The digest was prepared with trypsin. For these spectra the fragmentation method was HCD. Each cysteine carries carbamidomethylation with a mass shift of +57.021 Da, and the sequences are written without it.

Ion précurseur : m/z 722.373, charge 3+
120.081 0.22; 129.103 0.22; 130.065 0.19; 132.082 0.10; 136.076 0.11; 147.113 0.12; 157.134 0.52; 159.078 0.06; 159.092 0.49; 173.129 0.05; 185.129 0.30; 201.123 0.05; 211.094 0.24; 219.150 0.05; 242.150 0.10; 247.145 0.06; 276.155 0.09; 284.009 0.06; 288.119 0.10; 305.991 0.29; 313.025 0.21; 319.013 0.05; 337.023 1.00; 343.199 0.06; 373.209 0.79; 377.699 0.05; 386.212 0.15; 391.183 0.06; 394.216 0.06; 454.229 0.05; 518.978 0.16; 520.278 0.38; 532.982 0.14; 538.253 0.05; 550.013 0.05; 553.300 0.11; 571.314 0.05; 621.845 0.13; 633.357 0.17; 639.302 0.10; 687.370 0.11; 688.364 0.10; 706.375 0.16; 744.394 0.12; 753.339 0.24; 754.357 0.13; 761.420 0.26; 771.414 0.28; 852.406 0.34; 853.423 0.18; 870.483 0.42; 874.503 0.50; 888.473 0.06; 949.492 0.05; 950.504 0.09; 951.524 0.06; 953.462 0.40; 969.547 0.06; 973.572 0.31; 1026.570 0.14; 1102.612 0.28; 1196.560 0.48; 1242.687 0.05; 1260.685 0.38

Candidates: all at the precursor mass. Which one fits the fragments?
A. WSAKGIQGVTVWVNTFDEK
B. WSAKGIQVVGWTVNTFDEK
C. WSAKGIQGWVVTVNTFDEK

B fits best.

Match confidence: 99%
Peak labels:
120.081	immonium F
129.103	y(1)-H2O
147.113	y(1)
159.092	immonium W
276.155	y(2)
377.699	b(7)-NH3^2
386.212	b(7)^2
391.183	y(3)
538.253	y(4)
639.302	y(5)
753.339	y(6)
771.414	b(7)
852.406	y(7)
870.483	b(8)
951.524	b(9)-H2O
953.462	y(8)
969.547	b(9)
1026.570	b(10)
1196.560	y(10)